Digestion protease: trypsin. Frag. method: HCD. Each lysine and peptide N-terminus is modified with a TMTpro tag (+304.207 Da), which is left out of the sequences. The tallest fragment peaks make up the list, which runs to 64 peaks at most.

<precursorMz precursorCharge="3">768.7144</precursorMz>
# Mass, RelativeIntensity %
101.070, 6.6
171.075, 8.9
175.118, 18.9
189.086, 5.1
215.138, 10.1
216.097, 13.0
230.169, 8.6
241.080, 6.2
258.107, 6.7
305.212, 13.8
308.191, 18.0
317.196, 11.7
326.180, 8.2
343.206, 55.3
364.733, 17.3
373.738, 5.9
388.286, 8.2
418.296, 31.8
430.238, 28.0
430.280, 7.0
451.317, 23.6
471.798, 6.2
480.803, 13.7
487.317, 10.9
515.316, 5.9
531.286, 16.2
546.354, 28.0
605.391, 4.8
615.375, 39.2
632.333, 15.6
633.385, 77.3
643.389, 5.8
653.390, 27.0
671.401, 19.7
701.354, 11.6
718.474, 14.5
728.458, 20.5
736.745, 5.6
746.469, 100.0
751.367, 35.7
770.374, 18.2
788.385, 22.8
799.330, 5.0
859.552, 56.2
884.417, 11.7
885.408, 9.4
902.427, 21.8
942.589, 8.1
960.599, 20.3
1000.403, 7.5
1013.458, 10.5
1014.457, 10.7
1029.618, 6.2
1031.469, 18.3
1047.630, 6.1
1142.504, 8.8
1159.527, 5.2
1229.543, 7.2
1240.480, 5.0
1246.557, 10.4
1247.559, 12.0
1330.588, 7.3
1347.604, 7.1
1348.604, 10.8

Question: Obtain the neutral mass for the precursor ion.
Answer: The neutral mass is 2303.121 Da, from (m/z − 1.00728) × 3.

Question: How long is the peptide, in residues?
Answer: 18 residues long.

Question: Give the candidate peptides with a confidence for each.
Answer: LQSLLTSQENSS[+79.9663]TTSPAR
Confidence: high, 95%
Alternatives: none found

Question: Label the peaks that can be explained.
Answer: 101.070 = imm. Q, 171.075 = TS-H2O internal, 175.118 = y_1, 189.086 = TS internal, 215.138 = LT internal, 216.097 = QS internal, 258.107 = QE internal, 305.212 = whole tag, 326.180 = y_3-NH3, 343.206 = y_3, 418.296 = b_1, 430.238 = y_4, 531.286 = y_5, 546.354 = b_2, 605.391 = a_3, 615.375 = b_3-H2O, 632.333 = y_6, 633.385 = b_3, 701.354 = y_7-H3PO4, 718.474 = a_4, 728.458 = b_4-H2O, 746.469 = b_4, 788.385 = y_8-H3PO4, 799.330 = y_7, 859.552 = b_5, 902.427 = y_9-H3PO4, 942.589 = b_6-H2O, 960.599 = b_6, 1000.403 = y_9, 1029.618 = b_7-H2O, 1031.469 = y_10-H3PO4, 1047.630 = b_7, 1159.527 = y_11-H3PO4, 1240.480 = y_11-NH3, 1246.557 = y_12-H3PO4, 1247.559 = y_12-H3PO4 M+1, 1347.604 = y_13-H3PO4, 1348.604 = y_13-H3PO4 M+1